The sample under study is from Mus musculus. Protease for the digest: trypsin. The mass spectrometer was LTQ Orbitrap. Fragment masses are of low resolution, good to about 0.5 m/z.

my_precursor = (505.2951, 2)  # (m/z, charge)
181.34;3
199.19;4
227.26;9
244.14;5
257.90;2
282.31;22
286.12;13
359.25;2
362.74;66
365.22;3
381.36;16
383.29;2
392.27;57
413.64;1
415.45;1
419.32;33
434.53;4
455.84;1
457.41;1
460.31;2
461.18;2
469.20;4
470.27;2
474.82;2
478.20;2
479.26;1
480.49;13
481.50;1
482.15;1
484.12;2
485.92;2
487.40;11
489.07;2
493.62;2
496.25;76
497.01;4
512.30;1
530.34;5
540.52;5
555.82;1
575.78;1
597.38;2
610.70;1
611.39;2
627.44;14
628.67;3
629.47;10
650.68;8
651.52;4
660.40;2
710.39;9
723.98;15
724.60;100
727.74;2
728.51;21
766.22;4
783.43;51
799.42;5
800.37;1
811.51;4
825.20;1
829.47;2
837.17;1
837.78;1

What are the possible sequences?
GDLPFVVTR(+6.02)
Chance of being right: 0.90
Could also be: nothing close

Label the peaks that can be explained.
181.34 → y1
282.31 → y2
286.12 → b3
362.74 → y6^2+
365.22 → b4-H2O
381.36 → y3
383.29 → b4
419.32 → y7^2+
480.49 → y4
481.50 → y4 13C
496.25 → prec-H2O^2+
530.34 → b5
611.39 → b6-H2O
627.44 → y5
629.47 → b6
710.39 → b7-H2O
724.60 → y6
728.51 → b7
811.51 → b8-H2O
829.47 → b8

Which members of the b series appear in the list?
b3, b4, b5, b6, b7 and b8.

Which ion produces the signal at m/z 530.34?
At m/z 530.34 the ion is b5, which denotes the first 5 residues (GDLPF), charge 1+.